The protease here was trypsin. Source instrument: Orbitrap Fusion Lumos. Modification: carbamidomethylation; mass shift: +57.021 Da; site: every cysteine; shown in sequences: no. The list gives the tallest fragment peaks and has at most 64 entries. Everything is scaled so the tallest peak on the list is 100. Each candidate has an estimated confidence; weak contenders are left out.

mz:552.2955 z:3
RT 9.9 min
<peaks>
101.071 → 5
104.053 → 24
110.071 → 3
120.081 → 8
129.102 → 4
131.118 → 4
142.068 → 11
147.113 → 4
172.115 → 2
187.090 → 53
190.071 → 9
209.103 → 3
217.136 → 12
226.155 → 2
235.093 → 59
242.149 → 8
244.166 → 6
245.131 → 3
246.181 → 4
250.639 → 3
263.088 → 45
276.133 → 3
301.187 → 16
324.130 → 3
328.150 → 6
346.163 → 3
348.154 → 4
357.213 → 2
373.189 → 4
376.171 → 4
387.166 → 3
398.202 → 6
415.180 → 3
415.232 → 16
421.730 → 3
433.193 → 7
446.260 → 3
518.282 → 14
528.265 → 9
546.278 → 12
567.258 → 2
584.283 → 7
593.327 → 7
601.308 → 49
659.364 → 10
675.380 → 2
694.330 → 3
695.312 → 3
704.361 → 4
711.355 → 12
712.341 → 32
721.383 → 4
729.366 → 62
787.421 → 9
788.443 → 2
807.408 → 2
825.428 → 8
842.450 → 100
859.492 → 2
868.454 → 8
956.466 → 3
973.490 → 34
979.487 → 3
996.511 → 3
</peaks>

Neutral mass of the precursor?
Multiplying (m/z − 1.00728) by 3 gives a neutral mass of 1653.865 Da.

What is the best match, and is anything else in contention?
HAHSILQFQFAEVK (firm)

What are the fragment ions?
101.071 is immonium Q, 110.071 is immonium H, 120.081 is immonium F, 129.102 is y1-H2O, 147.113 is y1, 209.103 is b2, 246.181 is y2, 328.150 is b3-H2O, 346.163 is b3, 357.213 is y3-H2O, 415.180 is b4-H2O, 433.193 is b4, 446.260 is y4, 518.282 is a5, 528.265 is b5-H2O, 546.278 is b5, 593.327 is y5, 659.364 is b6, 704.361 is y6-NH3, 721.383 is y6, 787.421 is b7, 868.454 is y7, 979.487 is y8-NH3, 996.511 is y8

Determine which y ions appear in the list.
y1, y2, y4, y5, y6, y7 and y8.

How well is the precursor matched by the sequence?
From the calculated m/z, 552.2949, an error of +1.2 ppm follows.

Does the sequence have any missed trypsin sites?
Zero missed sites.